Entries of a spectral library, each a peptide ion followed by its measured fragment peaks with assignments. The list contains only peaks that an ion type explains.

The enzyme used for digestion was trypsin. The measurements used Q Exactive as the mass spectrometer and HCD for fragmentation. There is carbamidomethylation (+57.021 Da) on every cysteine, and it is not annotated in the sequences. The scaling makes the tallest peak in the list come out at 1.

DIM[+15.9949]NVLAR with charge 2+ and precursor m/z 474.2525
• 72.081|0.47 (Imm-V)
• 86.097|0.33 (Imm-L/I)
• 88.040|0.25 (a1)
• 104.053|0.03 (Imm-M)
• 158.092|0.03 (y1-NH3)
• 175.119|0.19 (y1)
• 201.123|1.00 (a2)
• 229.118|0.16 (b2)
• 229.129|0.02 (y2-NH3)
• 246.155|0.14 (y2)
• 262.084|0.05 (int M[+15.9949]N)
• 312.154|0.03 (b3-CH4SO)
• 328.197|0.08 (y6-CH4SO 2+)
• 342.213|0.03 (y3-NH3)
• 351.683|0.03 (y6-NH3 2+)
• 359.239|0.24 (y3)
• 360.196|0.03 (y6 2+)
• 376.152|0.05 (b3)
• 442.253|0.03 (precursor-CH4SO 2+)
• 458.308|0.08 (y4)
• 572.350|0.27 (y5)
• 655.387|0.24 (y6-CH4SO)
• 719.384|0.15 (y6)
ID confidence: secure, 99%

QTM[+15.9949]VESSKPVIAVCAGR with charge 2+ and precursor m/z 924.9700
• 175.119|0.06 (y1)
• 197.128|0.03 (int PV)
• 212.103|0.05 (b2-H2O)
• 216.134|0.04 (int SK)
• 230.114|0.11 (b2)
• 247.111|0.04 (int M[+15.9949]V)
• 303.179|0.03 (y3)
• 313.150|0.04 (b3-CH4SO)
• 359.138|0.06 (b3-H2O)
• 360.122|0.19 (b3-NH3)
• 376.153|0.04 (int M[+15.9949]VE)
• 377.149|0.10 (b3)
• 458.206|0.05 (b4-H2O)
• 459.190|0.12 (b4-NH3)
• 463.209|0.12 (y4)
• 476.217|0.05 (b4)
• 562.276|0.08 (y5)
• 587.248|0.06 (b5-H2O)
• 588.232|0.05 (b5-NH3)
• 605.261|0.04 (b5)
• 622.843|0.03 (y12 2+)
• 633.313|0.19 (y6)
• 746.397|0.10 (y7)
• 778.419|0.04 (y15-CH4SO 2+)
• 810.417|0.06 (y15 2+)
• 828.942|0.03 (y16-CH4SO 2+)
• 845.468|0.03 (y8)
• 860.940|0.02 (y16 2+)
• 892.970|0.27 (precursor-CH4SO 2+)
• 915.964|0.17 (precursor-H2O 2+)
• 916.459|0.36 (precursor-NH3 2+)
• 942.518|1.00 (y9)
• 1070.615|0.14 (y10)
• 1157.649|0.15 (y11)
• 1244.679|0.30 (y12)
• 1355.702|0.03 (y13-H2O)
• 1373.721|0.23 (y13)
• 1472.790|0.10 (y14)
• 1555.822|0.03 (y15-CH4SO)
• 1556.828|0.03 (y15-CH4SO M+1)
ID confidence: secure, 99%

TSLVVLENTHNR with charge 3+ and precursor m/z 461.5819
• 110.071|0.71 (Imm-H)
• 161.092|0.76 (a2)
• 171.076|0.23 (b2-H2O)
• 175.119|1.00 (y1)
• 189.087|0.53 (b2)
• 284.159|0.36 (b3-H2O)
• 289.161|0.24 (y2)
• 426.219|0.20 (y3)
• 442.222|0.52 (y7 2+)
• 491.756|0.33 (y8 2+)
• 527.267|0.16 (y4)
• 641.310|0.50 (y5)
• 770.352|0.73 (y6)
• 883.436|0.73 (y7)
• 982.503|0.30 (y8)
ID confidence: probable, 90%